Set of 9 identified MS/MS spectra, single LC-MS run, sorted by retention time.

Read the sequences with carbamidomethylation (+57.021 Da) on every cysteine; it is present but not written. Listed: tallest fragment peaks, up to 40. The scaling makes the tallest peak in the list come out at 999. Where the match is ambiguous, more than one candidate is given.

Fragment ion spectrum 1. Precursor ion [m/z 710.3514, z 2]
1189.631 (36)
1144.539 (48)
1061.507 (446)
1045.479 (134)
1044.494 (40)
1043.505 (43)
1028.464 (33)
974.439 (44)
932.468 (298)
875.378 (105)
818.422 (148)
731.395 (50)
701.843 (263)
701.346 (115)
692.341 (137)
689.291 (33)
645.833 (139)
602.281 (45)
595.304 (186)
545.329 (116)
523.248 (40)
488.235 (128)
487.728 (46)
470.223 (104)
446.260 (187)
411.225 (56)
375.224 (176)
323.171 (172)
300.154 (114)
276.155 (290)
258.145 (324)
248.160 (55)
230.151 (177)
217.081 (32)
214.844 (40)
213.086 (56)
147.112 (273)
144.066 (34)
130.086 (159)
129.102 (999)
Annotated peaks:
147.112 → y1 +K
276.155 → y2 +E
375.224 → y3 +V
446.260 → y4 +A
545.329 → y5 +V
731.395 → y7 +GE
818.422 → y8 +S
932.468 → y9 +N
1061.507 → y10 +E
595.304 → y11++ +K
645.833 → y12++ +T
488.235 → b4
602.281 → b5 +N
875.378 → b8 +SGE
974.439 → b9 +V
487.728 → b9++
1045.479 → b10 +A
523.248 → b10++
1144.539 → b11 +V
129.102 → y1-H2O
130.086 → y1-NH3
258.145 → y2-H2O
1043.505 → y10-H2O
1044.494 → y10-NH3
213.086 → b2-H2O
470.223 → b4-H2O
1028.464 → b10-NH3
701.346 → precursor-H2O++
701.843 → precursor-NH3++
230.151 → int. TK
300.154 → int. EVA
Ranked matches:
- (ac)-STKENSGEVAVEK 99%
Calculated monoisotopic mass: 1418.6889 Da
Intensity explained: 90%
Protein match: Uncharacterized protein (100679147, A0A7M7GIU8)
Position in protein: 2-14
Residues whose order the peaks leave open: G7-E8

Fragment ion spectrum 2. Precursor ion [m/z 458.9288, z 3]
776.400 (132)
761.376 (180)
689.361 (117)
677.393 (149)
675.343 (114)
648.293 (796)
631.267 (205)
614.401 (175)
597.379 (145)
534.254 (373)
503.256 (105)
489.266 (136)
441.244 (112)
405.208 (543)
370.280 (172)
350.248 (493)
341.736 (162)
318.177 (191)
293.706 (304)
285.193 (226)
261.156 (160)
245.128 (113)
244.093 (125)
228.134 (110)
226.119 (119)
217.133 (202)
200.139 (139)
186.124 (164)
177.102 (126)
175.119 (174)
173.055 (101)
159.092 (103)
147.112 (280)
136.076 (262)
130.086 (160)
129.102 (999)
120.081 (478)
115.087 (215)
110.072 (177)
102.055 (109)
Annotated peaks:
147.112 → y1 +K
261.156 → y2 +N
318.177 → y3 +G
405.208 → y4 +S
534.254 → y5 +E
648.293 → y6 +N
761.376 → y7 +L
503.256 → y9++ +PF
129.102 → b2++ +KK
370.280 → b3 +I
614.401 → b5 +PF
130.086 → y1-NH3
631.267 → y6-NH3
597.379 → b5-NH3
200.139 → int. LN-CO
217.133 → int. PF-CO
228.134 → int. LN
244.093 → int. NE
245.128 → int. PF
102.055 → immonium E
120.081 → immonium F
Ranked matches:
- KKIPFLNESGNK 99%
Calculated monoisotopic mass: 1373.7667 Da
Intensity explained: 63%
Protein match: UDP-N-acetylglucosamine diphosphorylase (100118725, A0A7M7G7M0)
Position in protein: 355-366
Residues whose order the peaks leave open: P4-F5

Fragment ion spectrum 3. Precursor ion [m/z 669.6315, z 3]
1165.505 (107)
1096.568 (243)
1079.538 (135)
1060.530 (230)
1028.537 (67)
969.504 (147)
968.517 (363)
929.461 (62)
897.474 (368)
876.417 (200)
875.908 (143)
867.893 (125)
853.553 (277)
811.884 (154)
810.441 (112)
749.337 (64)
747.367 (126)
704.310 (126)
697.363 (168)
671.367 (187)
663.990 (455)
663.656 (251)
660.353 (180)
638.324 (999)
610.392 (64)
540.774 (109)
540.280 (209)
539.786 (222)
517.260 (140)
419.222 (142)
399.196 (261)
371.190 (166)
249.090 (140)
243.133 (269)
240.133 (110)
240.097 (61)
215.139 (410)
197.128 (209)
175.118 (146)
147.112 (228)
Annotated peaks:
147.112 → y1 +K
749.337 → y6
1165.505 → y10
704.310 → y12++ +EI
243.133 → b2 +EL
215.139 → a2
Ranked matches:
- ELNNEEIDATEEDDRSK 90%
Calculated monoisotopic mass: 2005.8712 Da
Intensity explained: 15%
Protein match: Exportin-4 (A0A7M7J0V0)
Position in protein: 454-470
Residues whose order the peaks leave open: E1-L2, N3-E5, E6-I7, D8-E11, E12-S16
Further peaks fit a co-eluting peptide: LEQASLNAIHDK [z=2] - b3 371.190, y3 399.196, y6 697.363, y7 810.441, y8 897.474, y9 968.517, y10 1096.568

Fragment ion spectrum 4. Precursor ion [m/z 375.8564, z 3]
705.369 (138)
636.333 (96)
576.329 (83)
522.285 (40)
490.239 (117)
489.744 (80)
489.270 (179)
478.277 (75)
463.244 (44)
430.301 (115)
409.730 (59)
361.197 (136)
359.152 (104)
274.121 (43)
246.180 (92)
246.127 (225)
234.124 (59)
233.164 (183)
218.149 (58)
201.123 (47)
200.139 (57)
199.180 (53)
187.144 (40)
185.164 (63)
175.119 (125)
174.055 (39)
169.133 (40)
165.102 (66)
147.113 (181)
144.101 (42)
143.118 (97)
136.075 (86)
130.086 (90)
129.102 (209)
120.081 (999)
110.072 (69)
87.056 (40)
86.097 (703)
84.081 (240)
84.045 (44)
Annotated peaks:
147.113 → y1 +K
463.244 → y3 +CR
576.329 → y4 +L
705.369 → y5 +E
409.730 → y6++ +I
489.744 → y7++ +C
129.102 → y1-H2O
130.086 → y1-NH3
246.127 → int. CI-CO
274.121 → int. CI
84.045 → immonium E-H2O
84.081 → immonium K-NH3
86.097 → immonium L/I
120.081 → immonium F
Ranked matches:
- FCIELCRK 99%
Calculated monoisotopic mass: 1124.5471 Da
Intensity explained: 60%
Residues whose order the peaks leave open: C6-R7

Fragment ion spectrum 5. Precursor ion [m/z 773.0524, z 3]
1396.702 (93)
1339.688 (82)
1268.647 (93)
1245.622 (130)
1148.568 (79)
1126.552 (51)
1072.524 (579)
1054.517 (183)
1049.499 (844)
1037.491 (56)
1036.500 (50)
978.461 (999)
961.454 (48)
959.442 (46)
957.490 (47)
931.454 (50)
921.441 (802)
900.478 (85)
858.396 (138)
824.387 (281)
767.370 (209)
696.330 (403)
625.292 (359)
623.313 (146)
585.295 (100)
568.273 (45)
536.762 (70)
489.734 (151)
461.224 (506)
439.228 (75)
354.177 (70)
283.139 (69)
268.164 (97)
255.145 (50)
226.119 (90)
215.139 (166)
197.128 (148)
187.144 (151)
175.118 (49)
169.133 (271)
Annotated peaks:
175.118 → y1 +R
439.228 → y3 +YT
568.273 → y4 +E
625.292 → y5 +G
696.330 → y6 +A
767.370 → y7 +A
824.387 → y8 +G
921.441 → y9 +P
461.224 → y9++
978.461 → y10 +G
489.734 → y10++
1049.499 → y11 +A
1148.568 → y12 +V
1245.622 → y13 +P
623.313 → y13++
215.139 → b2 +LT
900.478 → b9
957.490 → b10 +G
1072.524 → b11 +D
536.762 → b11++
585.295 → b12++ +P
1268.647 → b13 +V
1339.688 → b14 +A
1396.702 → b15 +G
197.128 → b2-H2O
1054.517 → b11-H2O
931.454 → b21-NH3++
187.144 → a2
226.119 → int. AGP
268.164 → int. PVA
283.139 → int. AGPG
354.177 → int. PGAAG
Ranked matches:
- LTSADKNGLGDPVAGPGAAGEYTR 99%
Calculated monoisotopic mass: 2316.1346 Da
Intensity explained: 91%
Protein match: Chitinase (A0A7M7QHC3)
Position in protein: 464-487
Residues whose order the peaks leave open: L1-T2, S3-L9, Y22-T23

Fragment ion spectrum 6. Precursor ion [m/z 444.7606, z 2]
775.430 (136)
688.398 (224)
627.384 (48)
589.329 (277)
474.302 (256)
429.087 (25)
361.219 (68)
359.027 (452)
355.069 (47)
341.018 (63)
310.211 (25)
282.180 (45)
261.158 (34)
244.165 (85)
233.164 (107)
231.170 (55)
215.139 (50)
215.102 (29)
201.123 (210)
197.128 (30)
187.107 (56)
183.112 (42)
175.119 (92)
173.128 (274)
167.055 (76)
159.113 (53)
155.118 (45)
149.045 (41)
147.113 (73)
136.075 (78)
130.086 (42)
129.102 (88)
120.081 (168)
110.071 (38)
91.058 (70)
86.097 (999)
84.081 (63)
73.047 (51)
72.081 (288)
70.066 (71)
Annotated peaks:
175.119 → y1 +R
361.219 → y3 +SV
474.302 → y4 +L
589.329 → y5 +D
688.398 → y6 +V
775.430 → y7 +S
201.123 → b2 +LS
183.112 → b2-H2O
282.180 → b3-H2O
173.128 → a2
159.113 → int. SV-CO
187.107 → int. SV
215.102 → int. VD
72.081 → immonium V
86.097 → immonium L/I
Ranked matches:
- LSVDLSVR 99%
Calculated monoisotopic mass: 887.5076 Da
Intensity explained: 61%
Residues whose order the peaks leave open: S6-V7

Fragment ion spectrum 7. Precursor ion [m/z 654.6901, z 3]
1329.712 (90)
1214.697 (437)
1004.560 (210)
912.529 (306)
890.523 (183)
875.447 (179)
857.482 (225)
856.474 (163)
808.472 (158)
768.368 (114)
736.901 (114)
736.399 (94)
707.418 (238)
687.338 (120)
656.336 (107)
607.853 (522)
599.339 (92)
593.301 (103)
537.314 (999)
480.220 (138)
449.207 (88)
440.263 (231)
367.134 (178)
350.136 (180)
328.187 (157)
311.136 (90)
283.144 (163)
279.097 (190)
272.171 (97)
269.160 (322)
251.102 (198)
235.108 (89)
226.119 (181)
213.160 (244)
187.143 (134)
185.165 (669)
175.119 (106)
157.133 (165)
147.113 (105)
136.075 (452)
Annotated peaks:
147.113 → y1 +K
890.523 → y8
1004.560 → y9 +N
1214.697 → y11 +PL
607.853 → y11++
1329.712 → y12 +D
736.399 → y14++ +AA
875.447 → y16++ +DY
213.160 → b2 +IV
328.187 → b3 +D
599.339 → y11-NH3++
185.165 → a2
350.136 → int. DYA
136.075 → immonium Y
736.901 → y14++ isotope
Ranked matches:
- IVDYAADPLNGFNAVVRK 90%
Calculated monoisotopic mass: 1961.0371 Da
Intensity explained: 43%
Protein match: Uncharacterized protein (100122638, A0A7M7QGX3)
Position in protein: 124-141
Residues whose order the peaks leave open: I1-V2, P8-L9, G11-R17
Further peaks fit a co-eluting peptide: DNHLLGKFDLTGIPPAPR [z=3] - y1 175.119, y2 272.171, b3 367.134, y4 440.263, b4 480.220, y5 537.314, b5 593.301, y7 707.418

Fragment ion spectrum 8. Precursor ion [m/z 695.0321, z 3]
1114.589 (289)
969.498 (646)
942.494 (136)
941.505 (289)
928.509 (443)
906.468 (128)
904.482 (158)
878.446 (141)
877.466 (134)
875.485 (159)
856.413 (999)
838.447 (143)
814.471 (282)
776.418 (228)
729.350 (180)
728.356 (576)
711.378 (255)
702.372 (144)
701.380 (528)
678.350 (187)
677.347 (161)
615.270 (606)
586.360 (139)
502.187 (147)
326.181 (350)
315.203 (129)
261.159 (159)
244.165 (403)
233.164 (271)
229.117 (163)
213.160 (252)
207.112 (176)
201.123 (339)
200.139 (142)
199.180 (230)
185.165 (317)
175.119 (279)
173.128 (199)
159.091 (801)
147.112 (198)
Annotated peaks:
147.112 → y1 +K
244.165 → y2 +P
315.203 → y3 +A
586.360 → y6 +ASL
701.380 → y7 +D
814.471 → y8 +I
928.509 → y9 +N
1114.589 → y10 +W
906.468 → y16++
502.187 → b4
615.270 → b5 +L
728.356 → b6 +I
856.413 → b7 +Q
969.498 → b8 +I
941.505 → a8
173.128 → int. SL-CO
201.123 → int. SL
229.117 → int. DL
159.091 → immonium W
Ranked matches:
- DRDDLIQIWNIDASLAPK 99%
Calculated monoisotopic mass: 2082.0746 Da
Intensity explained: 63%
Protein match: Eukaryotic translation initiation factor 4E type 3 (A0A7M7PZ63)
Position in protein: 208-225
Residues whose order the peaks leave open: D1-R2, A13-L15

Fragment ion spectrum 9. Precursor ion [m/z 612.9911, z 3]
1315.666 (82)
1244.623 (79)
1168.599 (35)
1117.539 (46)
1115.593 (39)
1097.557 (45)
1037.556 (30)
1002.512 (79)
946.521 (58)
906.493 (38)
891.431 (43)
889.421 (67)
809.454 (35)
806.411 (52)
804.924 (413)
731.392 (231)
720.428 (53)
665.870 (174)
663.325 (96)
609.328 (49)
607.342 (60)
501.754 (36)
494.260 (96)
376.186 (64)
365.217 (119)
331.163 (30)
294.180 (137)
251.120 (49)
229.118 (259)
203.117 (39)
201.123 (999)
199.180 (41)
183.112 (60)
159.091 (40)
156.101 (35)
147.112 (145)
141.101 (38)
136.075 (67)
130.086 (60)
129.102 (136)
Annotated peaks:
147.112 → y1 +K
294.180 → y2 +F
365.217 → y3 +A
183.112 → y3++
494.260 → y4 +E
607.342 → y5 +I
720.428 → y6 +L
946.521 → y8 +PE
609.328 → y10++ +RD
665.870 → y11++ +L
731.392 → y12++ +M
804.924 → y13++ +F
229.118 → b2 +DL
376.186 → b3 +F
891.431 → b7
1117.539 → b9 +PE
129.102 → y1-H2O
130.086 → y1-NH3
201.123 → a2
Ranked matches:
- DLFMLRDPELIEAFK 99%
Calculated monoisotopic mass: 1835.9492 Da
Intensity explained: 75%
Residues whose order the peaks leave open: D1-L2, R6-D7, P8-E9

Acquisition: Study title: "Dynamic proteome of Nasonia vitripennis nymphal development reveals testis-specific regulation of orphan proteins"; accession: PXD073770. Species: Nasonia vitripennis. Digest: trypsin. MS instrument: Q Exactive HF.